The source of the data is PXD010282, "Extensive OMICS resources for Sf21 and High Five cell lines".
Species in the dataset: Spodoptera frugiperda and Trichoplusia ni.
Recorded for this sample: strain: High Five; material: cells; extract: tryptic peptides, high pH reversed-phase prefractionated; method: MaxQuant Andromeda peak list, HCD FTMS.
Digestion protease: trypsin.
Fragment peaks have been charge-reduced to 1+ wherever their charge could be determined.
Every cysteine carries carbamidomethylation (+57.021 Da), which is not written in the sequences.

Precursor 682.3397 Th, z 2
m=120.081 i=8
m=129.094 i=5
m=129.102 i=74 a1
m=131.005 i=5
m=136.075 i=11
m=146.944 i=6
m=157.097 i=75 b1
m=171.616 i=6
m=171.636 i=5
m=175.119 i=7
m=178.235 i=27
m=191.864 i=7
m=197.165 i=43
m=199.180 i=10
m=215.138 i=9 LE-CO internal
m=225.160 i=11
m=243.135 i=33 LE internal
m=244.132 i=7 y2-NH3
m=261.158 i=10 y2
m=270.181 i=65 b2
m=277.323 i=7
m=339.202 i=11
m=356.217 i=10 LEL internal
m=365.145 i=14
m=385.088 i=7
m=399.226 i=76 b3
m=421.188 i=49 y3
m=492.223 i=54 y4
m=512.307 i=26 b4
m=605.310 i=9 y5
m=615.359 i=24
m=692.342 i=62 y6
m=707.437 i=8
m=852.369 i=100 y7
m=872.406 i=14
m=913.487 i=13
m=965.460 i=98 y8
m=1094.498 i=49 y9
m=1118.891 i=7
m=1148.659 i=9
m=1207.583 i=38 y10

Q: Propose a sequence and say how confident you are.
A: (carb)-ILELCSIACNK
Match probability: 90%

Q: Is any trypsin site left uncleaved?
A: Zero missed sites.

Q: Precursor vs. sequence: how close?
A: We calculate m/z 682.3391, so the error is +0.9 ppm.

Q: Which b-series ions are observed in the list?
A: b1, b2, b3 and b4.

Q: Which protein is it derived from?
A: Serine hydroxymethyltransferase (LOC118264377, A0A9R0CXL6, Spodoptera frugiperda), residues 411 to 421 (other genes whose proteins hold it: 2).